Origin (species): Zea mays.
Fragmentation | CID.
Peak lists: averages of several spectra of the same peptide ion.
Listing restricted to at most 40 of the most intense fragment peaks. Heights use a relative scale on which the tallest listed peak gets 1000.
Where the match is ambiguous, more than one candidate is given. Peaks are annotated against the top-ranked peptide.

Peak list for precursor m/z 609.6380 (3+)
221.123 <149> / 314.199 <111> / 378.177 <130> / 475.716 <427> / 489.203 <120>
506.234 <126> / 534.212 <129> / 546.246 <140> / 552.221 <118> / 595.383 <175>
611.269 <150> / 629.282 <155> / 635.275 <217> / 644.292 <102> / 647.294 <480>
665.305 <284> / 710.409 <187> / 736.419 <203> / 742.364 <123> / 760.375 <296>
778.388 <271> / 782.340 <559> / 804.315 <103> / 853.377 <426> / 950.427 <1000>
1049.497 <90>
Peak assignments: 378.177 [y3 +AC(cam)K], 506.234 [y4 +Q], 635.275 [y5 +E], 782.340 [y6 +F], 853.377 [y7 +A], 950.427 [y8 +P], 475.716 [y8^2], 1049.497 [y9 +V], 552.221 [b5], 665.305 [b6 +L], 778.388 [b7 +L], 489.203 [y4-17], 534.212 [b5-18], 647.294 [b6-18], 760.375 [b7-18], 314.199 [int SLL], 644.292 [int PAFEQA]
Proposed peptides: {"TSFESLLVPAFEQAC(cam)K": "secure, 99%"}
Modified residues: carbamidomethylation on C15
Molecular formula: C82H127N19O26S
Share of listed intensity explained: 78%
Residues the ladder does not order: T1-S5, A14-K16